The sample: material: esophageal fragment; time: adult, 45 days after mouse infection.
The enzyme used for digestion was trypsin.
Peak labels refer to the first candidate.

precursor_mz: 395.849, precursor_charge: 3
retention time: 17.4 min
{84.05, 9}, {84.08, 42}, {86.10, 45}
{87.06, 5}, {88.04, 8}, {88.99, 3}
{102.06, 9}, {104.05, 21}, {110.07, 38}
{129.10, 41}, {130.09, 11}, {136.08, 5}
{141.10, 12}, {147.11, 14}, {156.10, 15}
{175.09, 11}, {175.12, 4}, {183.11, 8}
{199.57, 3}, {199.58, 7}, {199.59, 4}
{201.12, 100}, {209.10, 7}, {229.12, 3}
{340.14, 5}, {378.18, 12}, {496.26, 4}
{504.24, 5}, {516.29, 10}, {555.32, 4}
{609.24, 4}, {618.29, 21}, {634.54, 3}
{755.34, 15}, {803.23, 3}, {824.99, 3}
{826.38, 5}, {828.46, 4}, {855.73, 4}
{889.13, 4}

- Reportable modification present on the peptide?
  No, none.

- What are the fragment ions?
  y1 at 147.11, y4 at 504.24, y5 at 618.29, y6 at 755.34, y6++ at 378.18, y7 at 826.38, b2 at 229.12, y1-H2O at 129.10, y1-NH3 at 130.09, a1 at 88.04, a2 at 201.12, internal AH at 209.10, internal MAH at 340.14, E-H2O immonium at 84.05, K-NH3 immonium at 84.08, L/I immonium at 86.10, N immonium at 87.06, E immonium at 102.06, M immonium at 104.05, H immonium at 110.07

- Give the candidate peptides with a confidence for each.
  - DIMAHNNNEK [very strong, 99%]

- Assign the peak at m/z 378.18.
  What appears at m/z 378.18 is y6++, namely the last 6 residues (HNNNEK), charge 2+.